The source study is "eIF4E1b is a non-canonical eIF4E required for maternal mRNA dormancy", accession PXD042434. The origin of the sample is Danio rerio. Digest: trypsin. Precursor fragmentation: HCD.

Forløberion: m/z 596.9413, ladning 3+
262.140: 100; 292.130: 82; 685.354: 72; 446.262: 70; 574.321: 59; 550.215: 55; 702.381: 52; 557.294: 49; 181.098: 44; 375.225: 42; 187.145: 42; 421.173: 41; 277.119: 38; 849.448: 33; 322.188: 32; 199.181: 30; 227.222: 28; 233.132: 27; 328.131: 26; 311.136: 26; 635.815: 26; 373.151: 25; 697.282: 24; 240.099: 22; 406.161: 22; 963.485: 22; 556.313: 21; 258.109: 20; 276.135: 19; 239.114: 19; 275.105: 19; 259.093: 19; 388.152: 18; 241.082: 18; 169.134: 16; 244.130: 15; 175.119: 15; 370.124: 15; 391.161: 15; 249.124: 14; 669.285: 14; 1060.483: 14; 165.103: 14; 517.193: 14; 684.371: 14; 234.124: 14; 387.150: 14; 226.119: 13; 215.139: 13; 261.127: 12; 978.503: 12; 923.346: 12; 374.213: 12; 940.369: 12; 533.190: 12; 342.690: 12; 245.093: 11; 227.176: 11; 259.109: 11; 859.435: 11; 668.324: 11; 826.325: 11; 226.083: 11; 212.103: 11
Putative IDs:
* YQEEFENFQQALDK	firm, 99%
Modified residues: none; Cleavages seen: 11 of 13; From protein: Protein ERGIC-53 precursor (lman1, A0AB13A3S9); Species: Danio rerio; Neutral mass: 1787.802 Da; Residues whose order the peaks leave open: Y1-Q2, D13-K14
Fragment assignments:
262.140,y2
375.225,y3
446.262,y4
574.321,y5
702.381,y6
849.448,y7
963.485,y8
292.130,b2
421.173,b3
550.215,b4
697.282,b5
826.325,b6
940.369,b7
244.130,y2-H2O
556.313,y5-H2O
557.294,y5-NH3
684.371,y6-H2O
685.354,y6-NH3
342.690,y6-H2O^2+
275.105,b2-NH3
533.190,b4-NH3
923.346,b7-NH3
669.285,a5
240.099,QE-H2O internal
241.082,EE-H2O internal
249.124,EF-CO internal
258.109,QE internal
259.093,EE internal
259.109,EF-H2O internal
276.135,FQ internal
277.119,EF internal
373.151,FEN-H2O internal
387.150,QEE internal
388.152,EEF-H2O internal
391.161,FEN internal
406.161,EEF internal